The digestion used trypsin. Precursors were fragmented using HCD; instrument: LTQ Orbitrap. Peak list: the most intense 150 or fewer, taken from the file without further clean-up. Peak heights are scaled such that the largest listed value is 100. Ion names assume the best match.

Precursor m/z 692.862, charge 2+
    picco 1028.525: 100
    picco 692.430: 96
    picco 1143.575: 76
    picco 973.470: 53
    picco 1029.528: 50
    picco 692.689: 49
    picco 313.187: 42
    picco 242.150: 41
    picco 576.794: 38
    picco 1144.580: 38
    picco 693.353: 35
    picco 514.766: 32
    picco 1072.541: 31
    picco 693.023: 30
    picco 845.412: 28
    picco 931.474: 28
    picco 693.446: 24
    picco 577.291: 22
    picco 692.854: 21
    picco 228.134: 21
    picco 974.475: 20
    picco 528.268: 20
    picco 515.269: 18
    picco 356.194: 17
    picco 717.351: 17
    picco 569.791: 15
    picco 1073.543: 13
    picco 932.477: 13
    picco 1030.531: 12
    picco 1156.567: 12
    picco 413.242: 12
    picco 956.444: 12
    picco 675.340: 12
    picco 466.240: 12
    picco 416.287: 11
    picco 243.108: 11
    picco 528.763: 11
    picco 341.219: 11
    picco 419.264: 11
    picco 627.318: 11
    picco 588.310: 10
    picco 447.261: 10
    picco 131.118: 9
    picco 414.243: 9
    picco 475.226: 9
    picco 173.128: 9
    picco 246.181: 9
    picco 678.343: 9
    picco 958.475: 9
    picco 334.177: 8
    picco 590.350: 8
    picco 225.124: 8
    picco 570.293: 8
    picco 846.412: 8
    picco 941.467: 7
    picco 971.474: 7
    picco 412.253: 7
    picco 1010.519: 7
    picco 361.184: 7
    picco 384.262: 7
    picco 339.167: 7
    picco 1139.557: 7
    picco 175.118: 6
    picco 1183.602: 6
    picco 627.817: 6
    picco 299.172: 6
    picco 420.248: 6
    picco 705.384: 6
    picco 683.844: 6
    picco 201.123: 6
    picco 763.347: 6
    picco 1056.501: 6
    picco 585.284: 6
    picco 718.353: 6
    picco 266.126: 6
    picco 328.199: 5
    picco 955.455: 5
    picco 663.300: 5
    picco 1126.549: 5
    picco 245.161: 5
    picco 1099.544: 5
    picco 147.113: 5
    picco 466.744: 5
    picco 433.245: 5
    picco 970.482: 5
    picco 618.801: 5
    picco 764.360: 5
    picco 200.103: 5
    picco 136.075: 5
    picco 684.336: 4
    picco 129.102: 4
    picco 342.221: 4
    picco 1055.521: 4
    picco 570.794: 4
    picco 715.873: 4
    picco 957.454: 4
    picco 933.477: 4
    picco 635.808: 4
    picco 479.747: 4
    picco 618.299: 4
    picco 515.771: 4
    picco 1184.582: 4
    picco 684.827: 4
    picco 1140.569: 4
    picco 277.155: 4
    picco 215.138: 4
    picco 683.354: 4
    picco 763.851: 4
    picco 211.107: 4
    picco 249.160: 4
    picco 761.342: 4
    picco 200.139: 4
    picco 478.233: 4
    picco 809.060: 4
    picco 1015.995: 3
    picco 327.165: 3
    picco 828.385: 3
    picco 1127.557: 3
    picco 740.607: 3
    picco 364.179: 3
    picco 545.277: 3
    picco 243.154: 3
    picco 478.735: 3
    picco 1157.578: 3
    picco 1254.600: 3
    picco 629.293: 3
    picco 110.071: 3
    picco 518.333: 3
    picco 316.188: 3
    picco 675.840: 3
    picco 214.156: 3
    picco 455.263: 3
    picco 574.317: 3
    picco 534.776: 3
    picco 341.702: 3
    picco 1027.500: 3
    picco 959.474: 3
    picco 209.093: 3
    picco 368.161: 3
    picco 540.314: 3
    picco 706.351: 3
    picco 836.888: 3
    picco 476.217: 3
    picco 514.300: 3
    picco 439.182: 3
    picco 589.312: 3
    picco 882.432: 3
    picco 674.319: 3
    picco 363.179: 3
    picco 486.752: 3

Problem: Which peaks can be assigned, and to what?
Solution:
mz,ion
175.118,y1
361.184,y3
475.226,y4
588.310,y5
717.351,y6
845.412,y7
973.470,y8
1072.541,y9
1143.575,y10
242.150,b2
313.187,b3
412.253,b4
540.314,b5
828.385,y7-17
955.455,y8-18
956.444,y8-17
478.233,y8-18^2
1055.521,y9-17
1126.549,y10-17
1254.600,y11-17
627.318,y11-18^2
225.124,b2-17
214.156,a2
384.262,a4
299.172,internal QAV
243.154,b2 isotope
478.735,y8-18^2 isotope
589.312,y5 isotope
627.817,y11-18^2 isotope
718.353,y6 isotope
846.412,y7 isotope
957.454,y8-17 isotope
974.475,y8 isotope
1073.543,y9 isotope
1127.557,y10-17 isotope
1144.580,y10 isotope

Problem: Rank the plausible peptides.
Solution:
1. IQAVQQELNGER (prob. 99%)
Likely interfering peptide: LNQPPEDGISSVK [z=2] - y1 147.113, b2 228.134, y2 246.181, b3 356.194, y4 420.248, y6 590.350, y9 931.474, y10 1028.525